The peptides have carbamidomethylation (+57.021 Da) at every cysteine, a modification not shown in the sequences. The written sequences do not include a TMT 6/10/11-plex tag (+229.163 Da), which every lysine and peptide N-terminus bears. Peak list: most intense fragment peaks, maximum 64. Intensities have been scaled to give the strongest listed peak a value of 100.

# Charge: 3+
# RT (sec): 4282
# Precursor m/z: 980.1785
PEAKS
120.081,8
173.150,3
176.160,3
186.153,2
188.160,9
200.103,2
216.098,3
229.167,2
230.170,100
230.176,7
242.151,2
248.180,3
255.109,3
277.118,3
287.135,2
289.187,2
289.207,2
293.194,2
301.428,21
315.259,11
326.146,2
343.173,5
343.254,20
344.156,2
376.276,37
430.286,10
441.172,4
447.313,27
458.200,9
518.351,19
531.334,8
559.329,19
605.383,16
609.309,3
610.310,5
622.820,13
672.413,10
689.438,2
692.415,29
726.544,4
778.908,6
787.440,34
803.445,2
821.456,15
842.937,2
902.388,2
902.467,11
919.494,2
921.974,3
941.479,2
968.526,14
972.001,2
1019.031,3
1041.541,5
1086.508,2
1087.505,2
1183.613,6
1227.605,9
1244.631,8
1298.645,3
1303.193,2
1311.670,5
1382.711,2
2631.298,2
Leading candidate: LSELDDRADALQAGASQFESSAAK, probability 99%
Molecular formula: C119[13C]8H206N32[15N]2O45
Cleavages seen: 19 of 23
What each peak is: 376.276 y(1), 447.313 y(2), 518.351 y(3), 605.383 y(4), 692.415 y(5), 821.456 y(6), 968.526 y(7), 1183.613 y(9), 1311.670 y(11), 1382.711 y(12), 1019.031 y(18) 2+, 1298.645 y(23) 2+, 343.254 b(1), 430.286 b(2), 559.329 b(3), 672.413 b(4), 787.440 b(5), 902.467 b(6), 1244.631 b(9), 622.820 b(9) 2+, 778.908 b(12) 2+, 842.937 b(14) 2+, 921.974 b(16) 2+, 803.445 y(6)-H2O, 1041.541 b(7)-NH3, 1227.605 b(9)-NH3, 315.259 a(1), 531.334 a(3), 200.103 internal QA, 216.098 internal SQ, 242.151 internal LQ, 277.118 internal FE, 287.135 internal ASQ, 343.173 internal DRA, 344.156 internal GASQ, 458.200 internal DDRA, 120.081 immonium F, 230.170 whole tag

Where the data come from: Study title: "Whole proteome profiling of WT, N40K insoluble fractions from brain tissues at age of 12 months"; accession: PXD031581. Taxonomy: Mus musculus. Sample conditions: run type: fraction series; material: hippocampus; time: 12 months of age; extract: RIPA-insoluble fraction (8 M urea, 2% SDS); tmt mix: wild type and N40K transgenic; fraction: 36. Proteins were proteolysed with trypsin. Fragmentation by HCD; spectra measured on Q Exactive HF.